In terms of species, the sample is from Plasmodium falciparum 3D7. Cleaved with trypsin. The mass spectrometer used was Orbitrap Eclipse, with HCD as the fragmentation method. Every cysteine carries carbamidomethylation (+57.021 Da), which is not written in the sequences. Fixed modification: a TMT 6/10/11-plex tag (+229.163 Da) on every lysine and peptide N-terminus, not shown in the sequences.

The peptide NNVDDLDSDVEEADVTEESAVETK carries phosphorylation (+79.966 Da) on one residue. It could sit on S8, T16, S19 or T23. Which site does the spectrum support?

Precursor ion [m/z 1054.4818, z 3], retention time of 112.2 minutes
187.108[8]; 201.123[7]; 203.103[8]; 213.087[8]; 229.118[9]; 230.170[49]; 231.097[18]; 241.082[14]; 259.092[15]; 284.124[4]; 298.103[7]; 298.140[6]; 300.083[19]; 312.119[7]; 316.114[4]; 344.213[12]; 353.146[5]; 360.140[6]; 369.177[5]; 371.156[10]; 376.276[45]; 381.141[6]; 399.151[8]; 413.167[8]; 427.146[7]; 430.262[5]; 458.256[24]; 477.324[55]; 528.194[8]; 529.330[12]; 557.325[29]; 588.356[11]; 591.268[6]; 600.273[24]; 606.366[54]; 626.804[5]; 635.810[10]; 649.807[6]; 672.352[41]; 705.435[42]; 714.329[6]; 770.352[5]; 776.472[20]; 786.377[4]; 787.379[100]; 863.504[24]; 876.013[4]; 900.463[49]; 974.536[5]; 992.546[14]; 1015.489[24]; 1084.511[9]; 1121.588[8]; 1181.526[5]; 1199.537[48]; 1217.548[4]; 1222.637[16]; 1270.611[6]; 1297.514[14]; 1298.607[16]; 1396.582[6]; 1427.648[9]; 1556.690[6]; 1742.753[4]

The location is S8: NNVDDLDS(ph)DVEEADVTEESAVETK. Looking at y9 at 1222.637, b9 at 1297.514 and b10 at 1396.582, the match is with S8, not with T16. Judged by y6 at 863.504, y7 at 992.546 and y9 at 1222.637, the fit is to S8 and not to S19. The fragment evidence, y2 at 477.324, y3 at 606.366 and y4 at 705.435, agrees with S8 but not with T23.

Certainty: 99%
Ions assigned:
* 787.379 = b5
* 477.324 = y2
* 606.366 = y3
* 230.170 = whole tag
* 900.463 = b6
* 1199.537 = b9-H3PO4
* 376.276 = y1
* 705.435 = y4
* 672.352 = b4
* 557.325 = b3
* 458.256 = b2
* 863.504 = y6
* 1015.489 = b7
* 776.472 = y5
* 231.097 = internal TE
* 1298.607 = b10-H3PO4
* 1222.637 = y9
* 259.092 = internal EE
* 992.546 = y7
* 241.082 = internal EE-H2O
* 1297.514 = b9
* 529.330 = a3
* 344.213 = b1
* 588.356 = y3-H2O
* 229.118 = internal DL
* 1427.648 = b11-H3PO4
* 1084.511 = b8-H3PO4
* 1121.588 = y8
* 203.103 = internal TE-CO
* 213.087 = internal TE-H2O
* 201.123 = internal VT
* 298.103 = internal EAD-H2O
* 1396.582 = b10
* 1556.690 = b12-H3PO4
* 360.140 = internal TEE
* 770.352 = b5-NH3
* 430.262 = a2
* 974.536 = y7-H2O
* 316.114 = internal EAD
* 1742.753 = b14-H3PO4